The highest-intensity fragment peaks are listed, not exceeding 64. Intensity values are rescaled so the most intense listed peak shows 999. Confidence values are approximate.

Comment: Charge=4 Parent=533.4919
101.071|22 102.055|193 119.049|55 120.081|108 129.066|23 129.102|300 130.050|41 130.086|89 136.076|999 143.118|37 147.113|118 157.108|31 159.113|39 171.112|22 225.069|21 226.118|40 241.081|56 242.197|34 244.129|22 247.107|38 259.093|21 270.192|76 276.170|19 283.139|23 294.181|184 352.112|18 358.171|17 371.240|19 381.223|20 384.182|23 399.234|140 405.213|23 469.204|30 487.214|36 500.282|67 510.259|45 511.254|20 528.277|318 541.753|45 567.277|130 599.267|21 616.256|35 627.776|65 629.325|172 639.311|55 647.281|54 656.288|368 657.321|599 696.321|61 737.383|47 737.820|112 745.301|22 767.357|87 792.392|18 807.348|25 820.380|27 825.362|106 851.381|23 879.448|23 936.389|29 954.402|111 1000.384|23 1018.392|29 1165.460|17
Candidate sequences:
* RIEEEYGGDKEEEGSEFK (confidence 0.99)
PTMs: none
Molecular formula: C90H135N23O37
Measured neutral mass: 2129.938 Da
Residues the ladder does not order: R1-I2, S15-E16
Marked peaks: 136.076 -> immonium Y, 657.321 -> b5, 656.288 -> y12(2+), 528.277 -> b4, 129.102 -> y1-H2O, 102.055 -> immonium E, 294.181 -> y2, 629.325 -> a5, 399.234 -> b3, 567.277 -> y5, 147.113 -> y1, 737.820 -> y13(2+), 954.402 -> y8, 120.081 -> immonium F, 825.362 -> y7, 130.086 -> y1-NH3, 270.192 -> b2, 500.282 -> a4, 627.776 -> y11(2+), 696.321 -> y6, 241.081 -> internal EE-H2O, 639.311 -> b5-H2O, 647.281 -> y12-H2O(2+), 541.753 -> y9(2+), 510.259 -> y4, 242.197 -> a2, 936.389 -> y8-H2O, 820.380 -> b6, 807.348 -> y7-H2O, 405.213 -> y3-H2O, 244.129 -> internal DK, 259.093 -> internal EE, 599.267 -> y10(2+), 511.254 -> b4-NH3, 381.223 -> b3-H2O, 371.240 -> a3, 276.170 -> y2-H2O, 792.392 -> a6, 358.171 -> internal GGDK

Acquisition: Digestion: trypsin. Precursors were fragmented using HCD; instrument: Q Exactive HF.